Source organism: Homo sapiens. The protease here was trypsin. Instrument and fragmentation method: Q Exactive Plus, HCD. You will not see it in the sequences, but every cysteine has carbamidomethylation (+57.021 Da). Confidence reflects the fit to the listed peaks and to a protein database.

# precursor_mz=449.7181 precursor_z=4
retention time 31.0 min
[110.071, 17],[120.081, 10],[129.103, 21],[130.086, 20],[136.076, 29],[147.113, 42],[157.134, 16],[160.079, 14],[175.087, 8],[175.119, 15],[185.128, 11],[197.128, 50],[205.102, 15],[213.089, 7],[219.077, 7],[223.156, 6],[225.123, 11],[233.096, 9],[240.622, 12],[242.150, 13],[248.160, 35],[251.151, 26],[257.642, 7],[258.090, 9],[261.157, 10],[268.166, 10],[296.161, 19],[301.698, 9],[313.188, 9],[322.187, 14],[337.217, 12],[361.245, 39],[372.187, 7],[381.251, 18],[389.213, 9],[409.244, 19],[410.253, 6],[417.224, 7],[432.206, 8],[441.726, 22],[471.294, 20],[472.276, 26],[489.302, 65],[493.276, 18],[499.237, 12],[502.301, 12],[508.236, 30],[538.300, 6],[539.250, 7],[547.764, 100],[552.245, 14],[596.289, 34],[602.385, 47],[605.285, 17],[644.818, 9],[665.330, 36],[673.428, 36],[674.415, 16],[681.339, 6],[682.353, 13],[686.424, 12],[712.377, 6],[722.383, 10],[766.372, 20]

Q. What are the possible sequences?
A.
1. LHPCPPPDFFRPCR (very high)

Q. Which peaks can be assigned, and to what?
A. 110.071 (immonium H) | 120.081 (immonium F) | 175.119 (y(1)+) | 223.156 (a(2)+) | 251.151 (b(2)+) | 432.206 (y(3)+) | 441.726 (y(6)++) | 499.237 (y(7)++) | 508.236 (b(4)+) | 539.250 (y(8)-NH3++) | 547.764 (y(8)++) | 596.289 (y(9)++) | 605.285 (b(5)+) | 644.818 (y(10)++)

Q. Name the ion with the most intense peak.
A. The peak at m/z 547.764 is assigned to y(8)++, which represents the last 8 residues (PDFFRPCR), charge 2+.

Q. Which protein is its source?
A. Nucleolar protein 6 (NOL6, Q9H6R4), residues 253 to 266.

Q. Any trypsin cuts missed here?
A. Missed sites: 0.